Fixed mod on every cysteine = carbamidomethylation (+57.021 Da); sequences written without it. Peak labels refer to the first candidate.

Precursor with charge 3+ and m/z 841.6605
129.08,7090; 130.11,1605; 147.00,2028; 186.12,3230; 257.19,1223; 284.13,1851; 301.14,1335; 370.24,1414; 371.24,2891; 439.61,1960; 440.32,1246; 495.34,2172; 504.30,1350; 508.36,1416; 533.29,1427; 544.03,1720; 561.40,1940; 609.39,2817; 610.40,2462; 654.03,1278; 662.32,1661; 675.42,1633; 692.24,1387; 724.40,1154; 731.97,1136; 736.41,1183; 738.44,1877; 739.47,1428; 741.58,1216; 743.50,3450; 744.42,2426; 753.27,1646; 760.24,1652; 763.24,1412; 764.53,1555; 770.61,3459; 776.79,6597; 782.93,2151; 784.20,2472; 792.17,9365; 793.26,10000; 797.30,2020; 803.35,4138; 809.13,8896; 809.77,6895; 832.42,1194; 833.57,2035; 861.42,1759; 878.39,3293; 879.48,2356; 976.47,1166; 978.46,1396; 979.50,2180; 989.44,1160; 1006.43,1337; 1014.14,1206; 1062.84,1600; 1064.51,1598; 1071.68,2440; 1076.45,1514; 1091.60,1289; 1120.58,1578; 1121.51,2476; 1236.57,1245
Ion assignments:
147.00: y1
284.13: y2
371.24: y3
508.36: y4
609.39: y5
738.44: y6
976.47: y8
724.40: y12^2
186.12: b2
301.14: b3
760.24: b6
861.42: b7
1076.45: b9
793.26: b20^3
129.08: y1-18
878.39: y8-98
1006.43: y9-98
1121.51: y10-98
561.40: y10-98^2
1236.57: y11-98
675.42: y12-98^2
782.93: y14-98^2
833.57: y15-98^2
979.50: y17-98^2
533.29: b5-98
662.32: b6-98
763.24: b7-98
978.46: b9-98
1091.60: b10-98
1071.68: b19-98^2
1120.58: b19^2 or y19-98^2
809.13: p-98^3
879.48: y8-98 iso1
Interpretation: GKDS(ph)YETSQLDDQS(ph)AETHSHK
Reliability: 0.98
Alternatives: nothing close
Modified residues: phosphorylation on S4 and phosphorylation on S14
Bonds covered: 12 of 20
Species: Homo sapiens
Precursor neutral mass: 2521.960 Da
Order taken from the database: G1-K2, S4-E6, S8-Q9, L10-Q13, S14-A15

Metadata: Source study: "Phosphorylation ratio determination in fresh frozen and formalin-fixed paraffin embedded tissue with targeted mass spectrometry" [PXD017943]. Sample source (organism): Homo sapiens. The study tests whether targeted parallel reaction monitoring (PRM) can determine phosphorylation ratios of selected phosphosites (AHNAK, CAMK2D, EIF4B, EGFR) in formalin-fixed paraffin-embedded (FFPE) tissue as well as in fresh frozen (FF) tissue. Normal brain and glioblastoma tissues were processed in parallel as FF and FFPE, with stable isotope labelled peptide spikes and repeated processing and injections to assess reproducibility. Sample details: material: fresh frozen brain tissue; clinical group: normal brain. Recorded on Orbitrap Fusion Lumos. Fragment masses are of low resolution, good to about 0.5 m/z.